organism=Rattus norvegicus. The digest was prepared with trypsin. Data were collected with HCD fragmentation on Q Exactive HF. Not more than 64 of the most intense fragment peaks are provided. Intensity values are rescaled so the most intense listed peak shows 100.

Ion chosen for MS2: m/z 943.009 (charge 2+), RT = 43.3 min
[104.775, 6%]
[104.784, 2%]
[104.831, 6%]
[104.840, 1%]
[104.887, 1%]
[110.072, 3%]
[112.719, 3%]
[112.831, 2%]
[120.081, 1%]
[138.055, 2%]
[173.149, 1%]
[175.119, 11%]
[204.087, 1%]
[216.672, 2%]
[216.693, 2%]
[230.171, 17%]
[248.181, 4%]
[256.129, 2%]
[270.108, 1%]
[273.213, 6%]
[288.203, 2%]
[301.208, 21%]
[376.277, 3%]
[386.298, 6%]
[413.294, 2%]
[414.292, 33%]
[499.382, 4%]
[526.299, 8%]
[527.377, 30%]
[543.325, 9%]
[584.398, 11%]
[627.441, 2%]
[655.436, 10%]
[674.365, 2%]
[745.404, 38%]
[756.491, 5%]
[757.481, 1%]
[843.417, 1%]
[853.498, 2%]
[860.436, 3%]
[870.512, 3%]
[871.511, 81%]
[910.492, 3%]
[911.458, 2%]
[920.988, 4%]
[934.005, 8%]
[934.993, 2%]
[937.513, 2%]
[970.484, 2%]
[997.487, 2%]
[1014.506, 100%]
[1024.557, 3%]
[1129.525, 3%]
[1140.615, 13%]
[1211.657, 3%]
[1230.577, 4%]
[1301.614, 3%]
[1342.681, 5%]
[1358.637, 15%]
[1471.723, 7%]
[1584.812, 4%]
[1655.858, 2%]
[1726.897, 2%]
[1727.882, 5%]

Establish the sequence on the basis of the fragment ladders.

The neutral mass is 1884.003 Da for the 2+ precursor at m/z 943.009.

y series (read from the C-terminus; start 19.018, water plus a proton):
y1 175.119: +156.101 = R
y2 288.203: +113.084 = L/I
y ion 543.325: +255.122 = unidentified residues
y ion 674.365: +131.040 = M
y ion 745.404: +71.039 = A
y ion 860.436: +115.032 = D
y ion 1014.506: +154.070 = tentatively G + P, order unknown
y ion 1129.525: +115.019 = D
y ion 1230.577: +101.052 = T
y ion 1301.614: +71.037 = A
y ion 1358.637: +57.023 = G
y ion 1471.723: +113.086 = L/I
y ion 1584.812: +113.089 = L/I
End of the y ladder to MH+: 300.20 = A with the terminal +229.16

b ions read from the N-terminal end; the starting point is a proton (1.007):
b1 301.208: +300.201 = A with the terminal +229.16
b2 414.292: +113.084 = L/I
b3 527.377: +113.085 = L/I
b4 584.398: +57.021 = G
b5 655.436: +71.038 = A
b6 756.491: +101.055 = T
b7 871.511: +115.020 = D
b ion 1140.615: +269.104 = unidentified residues
b ion 1211.657: +71.042 = A
b ion 1342.681: +131.024 = M

Reading, N- to C-terminus: (+229.16)-ALLGATD<gap 154.070>DAM<gap 255.122>LR (unresolved stretches are given as masses). Read L as L or I.

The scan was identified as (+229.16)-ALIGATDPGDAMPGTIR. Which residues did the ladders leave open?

PG weighs 154.074, for the gap of 154.070.
PGT weighs 255.122, for the gap of 255.122.
Whole peptide: calculated 1883.998 Da, measured 1884.003.

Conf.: 99%
Peak labels: 175.119 y1 | 288.203 y2 | 543.325 y5 | 674.365 y6 | 745.404 y7 | 860.436 y8 | 1014.506 y10 | 1129.525 y11 | 1230.577 y12 | 1301.614 y13 | 1358.637 y14 | 1471.723 y15 | 1584.812 y16 | 301.208 b1 | 414.292 b2 | 527.377 b3 | 584.398 b4 | 655.436 b5 | 756.491 b6 | 871.511 b7 | 1140.615 b10 | 1211.657 b11 | 1342.681 b12 | 526.299 y5-NH3 | 997.487 y10-NH3 | 853.498 b7-H2O | 273.213 a1 | 386.298 a2 | 499.382 a3 | 627.441 a5 | 934.005 p-H2O^2+ | 256.129 int PGT | 270.108 int DPG | 230.171 tag ion